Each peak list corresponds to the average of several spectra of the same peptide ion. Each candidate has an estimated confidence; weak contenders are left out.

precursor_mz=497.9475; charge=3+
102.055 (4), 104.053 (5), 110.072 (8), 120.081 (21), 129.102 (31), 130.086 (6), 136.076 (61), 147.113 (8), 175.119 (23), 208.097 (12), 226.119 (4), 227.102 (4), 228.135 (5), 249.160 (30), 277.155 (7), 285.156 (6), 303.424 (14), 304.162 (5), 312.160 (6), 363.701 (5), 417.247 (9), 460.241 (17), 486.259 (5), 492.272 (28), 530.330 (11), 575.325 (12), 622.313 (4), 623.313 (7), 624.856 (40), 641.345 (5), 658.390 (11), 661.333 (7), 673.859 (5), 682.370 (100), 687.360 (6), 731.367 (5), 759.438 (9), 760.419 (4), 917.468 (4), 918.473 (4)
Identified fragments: 682.370 = y(11)++; 136.076 = immonium Y; 624.856 = y(10)++; 492.272 = precursor-NH3+++; 175.119 = y(1); 575.325 = y(9)++; 658.390 = y(5); 530.330 = y(4); 417.247 = y(3); 759.438 = y(6); 673.859 = y(11)-NH3++; 304.162 = y(2); 102.055 = immonium E; 227.102 = b(2)-NH3; 226.119 = b(2)-H2O
Putative IDs:
1. KDVARYTQLIER [almost certain, 99%]
Modified residues: none
Calculated mass: 1490.8205 Da
Backbone bonds with an ion: 9 of 11
Order not shown by the fragments: A4-Y6

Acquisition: Sample species: Escherichia coli. The method of fragmentation was HCD.